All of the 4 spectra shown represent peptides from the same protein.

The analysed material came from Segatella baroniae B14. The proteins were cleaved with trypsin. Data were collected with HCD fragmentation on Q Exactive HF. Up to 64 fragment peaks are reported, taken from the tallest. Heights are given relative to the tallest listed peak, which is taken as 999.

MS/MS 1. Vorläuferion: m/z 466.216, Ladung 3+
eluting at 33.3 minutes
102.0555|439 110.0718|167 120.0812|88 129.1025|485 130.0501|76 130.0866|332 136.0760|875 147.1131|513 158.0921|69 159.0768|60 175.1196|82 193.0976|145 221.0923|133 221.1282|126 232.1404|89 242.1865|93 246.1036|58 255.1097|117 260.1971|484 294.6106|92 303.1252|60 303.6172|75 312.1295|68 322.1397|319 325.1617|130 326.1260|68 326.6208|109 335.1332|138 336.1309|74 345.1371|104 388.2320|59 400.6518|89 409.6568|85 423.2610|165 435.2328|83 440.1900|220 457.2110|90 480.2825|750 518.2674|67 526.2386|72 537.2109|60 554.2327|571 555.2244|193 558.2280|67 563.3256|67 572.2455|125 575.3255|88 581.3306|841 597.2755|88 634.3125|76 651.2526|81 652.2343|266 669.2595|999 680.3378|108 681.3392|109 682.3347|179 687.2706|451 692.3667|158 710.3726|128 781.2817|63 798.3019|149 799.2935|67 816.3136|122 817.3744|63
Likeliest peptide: EGRDNDETGYLK - very strong, 99%
Annotated peaks: a1 = 102.06; y1-H2O = 129.10; y1-NH3 = 130.09; Imm-Y = 136.08; y1 = 147.11; a2 = 159.08; b4-NH3(2+) = 221.09; y2-H2O = 242.19; y2 = 260.20; internal-TGY = 322.14; b3-H2O = 325.16; b6-H2O(2+) = 335.13; y3 = 423.26; b4-H2O = 440.19; y4 = 480.28; b5-H2O = 554.23; y5-H2O = 563.33; b5 = 572.25; y5 = 581.33; y10-NH3(2+) = 597.28; b6-H2O = 669.26; b6 = 687.27; y6-H2O = 692.37; y6 = 710.37; b7-H2O = 798.30; b7-NH3 = 799.29; b7 = 816.31

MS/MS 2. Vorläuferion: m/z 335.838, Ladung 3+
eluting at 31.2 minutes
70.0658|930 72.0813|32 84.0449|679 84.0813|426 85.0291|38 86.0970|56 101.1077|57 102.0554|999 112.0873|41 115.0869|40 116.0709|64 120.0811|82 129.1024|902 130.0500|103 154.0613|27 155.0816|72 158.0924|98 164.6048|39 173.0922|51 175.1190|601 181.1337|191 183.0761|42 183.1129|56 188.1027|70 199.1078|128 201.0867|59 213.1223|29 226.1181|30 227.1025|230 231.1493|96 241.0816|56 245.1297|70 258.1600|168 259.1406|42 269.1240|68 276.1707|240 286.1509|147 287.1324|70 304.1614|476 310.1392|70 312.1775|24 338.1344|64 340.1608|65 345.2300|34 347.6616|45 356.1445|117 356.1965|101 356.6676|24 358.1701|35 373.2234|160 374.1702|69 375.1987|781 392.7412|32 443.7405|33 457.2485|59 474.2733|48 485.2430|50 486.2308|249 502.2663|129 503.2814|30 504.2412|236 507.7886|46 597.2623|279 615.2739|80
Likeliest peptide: KFPEEAER - very strong, 99%
Annotated peaks: Imm-P = 70.07; Imm-E-H2O = 84.04; Imm-K-NH3 = 84.08; a1 = 101.11; Imm-E = 102.06; Imm-R-NH3 = 112.09; Imm-F = 120.08; y1-NH3 = 158.09; internal-EA-CO = 173.09; y1 = 175.12; internal-EA-H2O = 183.08; y3(2+) = 188.10; internal-PE-CO = 199.11; internal-EA = 201.09; internal-PE = 227.10; internal-FP = 245.13; b2-H2O = 258.16; b2-NH3 = 259.14; b2 = 276.17; y2-H2O = 286.15; y2-NH3 = 287.13; y2 = 304.16; internal-PEE-H2O = 338.13; a3 = 345.23; internal-PEE = 356.14; b3-NH3 = 356.20; y6-H2O(2+) = 356.67; y3-NH3 = 358.17; b3 = 373.22; internal-FPE = 374.17; y3 = 375.20; a4 = 474.27; b4-NH3 = 485.24; y4-H2O = 486.23; b4 = 502.27; y4 = 504.24; y5-H2O = 615.27

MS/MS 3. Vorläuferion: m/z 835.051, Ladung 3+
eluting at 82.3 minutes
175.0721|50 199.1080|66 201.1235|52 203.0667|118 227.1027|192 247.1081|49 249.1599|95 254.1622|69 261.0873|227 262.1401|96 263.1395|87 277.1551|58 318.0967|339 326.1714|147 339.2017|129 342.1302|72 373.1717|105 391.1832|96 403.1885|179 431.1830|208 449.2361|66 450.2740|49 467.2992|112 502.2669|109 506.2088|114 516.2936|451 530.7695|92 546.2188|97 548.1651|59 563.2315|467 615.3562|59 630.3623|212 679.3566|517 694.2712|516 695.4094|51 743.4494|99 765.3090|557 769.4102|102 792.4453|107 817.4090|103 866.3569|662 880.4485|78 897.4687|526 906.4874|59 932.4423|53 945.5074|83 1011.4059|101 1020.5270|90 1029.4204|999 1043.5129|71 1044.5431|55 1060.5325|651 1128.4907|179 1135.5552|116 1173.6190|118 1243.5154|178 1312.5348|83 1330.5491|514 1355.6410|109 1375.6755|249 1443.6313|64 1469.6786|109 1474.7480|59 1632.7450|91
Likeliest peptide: SDDIKPLQYISDVYTAMGDEDK - strong, 90%
Annotated peaks: a2 = 175.07; internal-IS = 201.12; b2 = 203.07; internal-YI-CO = 249.16; y2 = 262.14; internal-VY = 263.14; internal-YI = 277.16; b3 = 318.10; internal-PLQ = 339.20; y3-H2O = 373.17; y3 = 391.18; b8(2+) = 449.24; internal-KPLQ = 467.30; internal-PLQY = 502.27; y4 = 506.21; b9(2+) = 530.77; y5 = 563.23; y6 = 694.27; y7 = 765.31; b7 = 769.41; y8 = 866.36; b8-NH3 = 880.45; b8 = 897.47; y9-H2O = 1011.41; y9 = 1029.42; b9-NH3 = 1043.51; b9 = 1060.53; y10 = 1128.49; b10 = 1173.62; y11 = 1243.52; y12-H2O = 1312.53; y12 = 1330.55; b12 = 1375.68; y13 = 1443.63; b13 = 1474.75

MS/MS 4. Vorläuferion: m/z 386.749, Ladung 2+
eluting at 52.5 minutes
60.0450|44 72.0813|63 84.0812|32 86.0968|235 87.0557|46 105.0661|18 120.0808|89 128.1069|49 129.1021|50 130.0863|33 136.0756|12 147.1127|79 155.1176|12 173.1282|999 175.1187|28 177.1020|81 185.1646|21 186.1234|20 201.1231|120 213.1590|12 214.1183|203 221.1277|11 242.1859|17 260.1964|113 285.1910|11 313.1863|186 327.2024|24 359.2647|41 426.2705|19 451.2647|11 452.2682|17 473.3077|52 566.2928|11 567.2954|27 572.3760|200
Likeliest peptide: SIVNVLK - very strong, 99%
Annotated peaks: a1 = 60.05; Imm-V = 72.08; Imm-K-NH3 = 84.08; Imm-L/I = 86.10; Imm-N = 87.06; y1-H2O = 129.10; y1-NH3 = 130.09; y1 = 147.11; a2 = 173.13; internal-IV-CO = 185.16; internal-VN-CO = 186.12; b2 = 201.12; internal-IV = 213.16; internal-VN = 214.12; y2-H2O = 242.19; y2 = 260.20; internal-VNV = 313.19; internal-IVN = 327.20; y3 = 359.26; internal-IVNV = 426.27; y4 = 473.31; y5 = 572.38

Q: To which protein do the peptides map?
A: TPR domain protein (PBR_1107, D8E017).

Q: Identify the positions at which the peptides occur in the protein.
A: SIVNVLK (26-32), KFPEEAER (136-143), SDDIKPLQYISDVYTAMGDEDK (289-310), EGRDNDETGYLK (406-417).

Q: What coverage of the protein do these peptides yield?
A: Residues covered: 49; residues in the protein: 466; coverage: 11%.